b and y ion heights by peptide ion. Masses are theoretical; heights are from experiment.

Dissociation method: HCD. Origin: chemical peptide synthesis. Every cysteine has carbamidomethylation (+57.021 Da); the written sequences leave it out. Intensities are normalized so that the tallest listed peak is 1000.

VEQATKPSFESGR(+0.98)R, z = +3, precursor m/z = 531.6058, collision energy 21
229.118:400 [b_2]
238.632:10 [y_4 2+]
303.154:10 [y_5 2+]
357.177:110 [b_3]
376.688:10 [y_6 2+]
389.226:30 [y_3]
428.214:40 [b_4]
468.730:60 [y_8 2+]
476.258:80 [y_4]
529.262:20 [b_5]
532.778:50 [y_9 2+]
559.280:30 [b_10 2+]
583.302:170 [y_10 2+]
605.300:40 [y_5]
618.820:420 [y_11 2+]
657.357:10 [b_6]
682.849:1000 [y_12 2+]
747.371:120 [y_13 2+]
936.453:30 [y_8]

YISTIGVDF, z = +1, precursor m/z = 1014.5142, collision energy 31
166.086:40 [y_1]
277.155:1000 [b_2]
281.113:290 [y_2]
364.187:160 [b_3]
465.234:280 [b_4]
578.318:60 [b_5]
635.340:50 [b_6]
651.335:30 [y_6]

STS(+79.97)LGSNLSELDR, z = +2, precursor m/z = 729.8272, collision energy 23
175.119:70 [y_1]
189.087:130 [b_2]
290.146:140 [y_2]
356.085:110 [b_3]
403.230:150 [y_3]
469.169:20 [b_4]
495.746:30 [y_9 2+]
526.191:70 [b_5]
532.273:150 [y_4]
552.288:30 [y_10 2+]
619.305:520 [y_5]
635.787:160 [y_11 2+]
686.311:50 [y_12 2+]
727.266:30 [b_7]
732.389:260 [y_6]
840.350:80 [b_8]
846.432:220 [y_7]
933.464:280 [y_8]
990.485:1000 [y_9]
1103.569:170 [y_10]
1169.509:20 [b_11]
1270.568:90 [y_11]

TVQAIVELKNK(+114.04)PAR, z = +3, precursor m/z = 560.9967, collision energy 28
175.119:20 [y_1]
201.123:210 [b_2]
329.182:60 [b_3]
343.209:40 [y_3]
400.219:40 [b_4]
414.246:30 [y_6 2+]
470.788:60 [y_7 2+]
535.309:70 [y_8 2+]
584.844:190 [y_9 2+]
585.347:110 [y_4]
641.385:160 [y_10 2+]
676.904:440 [y_11 2+]
699.390:60 [y_5]
740.933:1000 [y_12 2+]
790.468:20 [y_13 2+]
827.485:50 [y_6]
940.569:20 [y_7]
1069.611:40 [y_8]
1168.680:40 [y_9]

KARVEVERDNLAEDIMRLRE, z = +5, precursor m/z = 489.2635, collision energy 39
148.060:157 [y_1]
200.139:29 [b_2]
287.177:14 [y_4 2+]
304.162:29 [y_2]
352.697:57 [y_5 2+]
406.735:29 [b_7 2+]
409.239:1000 [y_6 2+]
417.246:129 [y_3]
466.753:386 [y_7 2+]
492.249:14 [y_12 3+]
531.274:243 [y_8 2+]
542.299:43 [b_9 2+]
544.283:100 [y_13 3+]
566.793:414 [y_9 2+]
573.347:143 [y_4]
580.308:29 [b_15 3+]
587.297:86 [y_14 3+]
599.320:100 [b_10 2+]
620.320:129 [y_15 3+]
623.335:86 [y_10 2+]
655.862:43 [b_11 2+]
663.334:114 [y_16 3+]
680.356:100 [y_11 2+]
691.381:43 [b_12 2+]
696.357:129 [y_17 3+]
737.870:29 [y_12 2+]

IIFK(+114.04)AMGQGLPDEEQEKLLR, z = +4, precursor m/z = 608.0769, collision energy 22
227.175:180 [b_2]
374.244:10 [b_3]
419.554:60 [y_10 3+]
522.788:20 [y_8 2+]
530.784:20 [b_9 2+]
580.301:10 [y_9 2+]
581.630:10 [y_15 3+]
587.326:20 [b_10 2+]
605.309:20 [y_16 3+]
616.382:10 [b_4]
628.828:460 [y_10 2+]
685.370:10 [y_11 2+]
686.021:60 [y_17 3+]
713.880:110 [y_12 2+]
735.044:1000 [y_18 3+]
772.739:80 [y_19 3+]
777.910:10 [y_13 2+]
806.420:60 [y_14 2+]
818.459:10 [b_6]
871.941:20 [y_15 2+]
907.459:50 [y_16 2+]
1060.561:20 [b_9]
1173.645:10 [b_10]

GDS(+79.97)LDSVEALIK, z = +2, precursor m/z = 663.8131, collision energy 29
147.113:270 [y_1]
173.056:60 [b_2]
260.197:170 [y_2]
340.054:100 [b_3]
373.281:100 [y_3]
444.318:170 [y_4]
573.361:280 [y_5]
672.429:220 [y_6]
759.461:540 [y_7]
874.488:1000 [y_8]
987.572:130 [y_9]

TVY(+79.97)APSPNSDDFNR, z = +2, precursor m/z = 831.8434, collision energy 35
175.119:90 [y_1]
201.123:420 [b_2]
289.162:20 [y_2]
436.230:290 [y_3]
444.153:720 [b_3]
482.710:140 [y_8 2+]
515.190:150 [b_4]
526.226:40 [y_9 2+]
551.257:190 [y_4]
574.752:40 [y_10 2+]
666.284:50 [y_5]
753.316:60 [y_6]
867.359:60 [y_7]
964.412:530 [y_8]
1051.444:180 [y_9]
1148.497:1000 [y_10]
1219.534:200 [y_11]
1462.563:70 [y_12]

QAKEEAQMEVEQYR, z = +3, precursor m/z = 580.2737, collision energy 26
175.119:100 [y_1]
200.103:80 [b_2]
298.145:20 [y_4 2+]
329.164:20 [b_6 2+]
338.182:160 [y_2]
347.680:100 [y_5 2+]
393.193:250 [b_7 2+]
412.201:60 [y_6 2+]
458.713:140 [b_8 2+]
466.241:320 [y_3]
477.721:60 [y_7 2+]
523.235:200 [b_9 2+]
541.750:10 [y_8 2+]
572.769:20 [b_10 2+]
577.269:60 [y_9 2+]
586.283:80 [b_5]
595.283:970 [y_4]
657.320:160 [b_6]
694.352:1000 [y_5]
770.359:70 [y_12 2+]
785.379:250 [b_7]
805.878:60 [y_13 2+]
823.394:830 [y_6]
916.419:60 [b_8]
954.435:580 [y_7]
1045.462:80 [b_9]

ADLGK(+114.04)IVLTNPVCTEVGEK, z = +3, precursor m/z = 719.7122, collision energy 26
147.113:30 [y_1]
187.071:90 [b_2]
300.155:70 [b_3]
333.177:90 [y_3]
357.177:30 [b_4]
406.237:30 [b_7 2+]
411.687:40 [y_7 2+]
432.245:70 [y_4]
461.221:10 [y_8 2+]
462.779:30 [b_8 2+]
509.747:1000 [y_9 2+]
513.303:60 [b_9 2+]
566.769:200 [y_10 2+]
570.325:70 [b_10 2+]
599.315:120 [b_5]
617.293:50 [y_11 2+]
618.851:70 [b_11 2+]
662.336:160 [y_6]
668.385:20 [b_12 2+]
673.835:60 [y_12 2+]
712.399:170 [b_6]
723.369:20 [y_13 2+]
779.911:20 [y_14 2+]
811.467:290 [b_7]
822.366:870 [y_7]
863.446:10 [b_15 2+]
900.980:40 [y_15 2+]
912.980:10 [b_16 2+]
921.435:230 [y_8]
924.551:230 [b_8]
929.491:160 [y_16 2+]
986.033:60 [y_17 2+]
1018.487:940 [y_9]
1025.599:130 [b_9]
1132.530:180 [y_10]
1139.642:230 [b_10]
1233.578:90 [y_11]
1346.662:40 [y_12]
1445.730:20 [y_13]

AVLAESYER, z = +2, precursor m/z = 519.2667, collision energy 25
171.113:590 [b_2]
175.119:60 [y_1]
284.197:300 [b_3]
304.162:20 [y_2]
342.153:10 [y_5 2+]
355.234:90 [b_4]
434.214:410 [y_7 2+]
467.225:70 [y_3]
483.748:30 [y_8 2+]
484.277:20 [b_5]
554.257:280 [y_4]
683.299:620 [y_5]
754.337:920 [y_6]
867.421:1000 [y_7]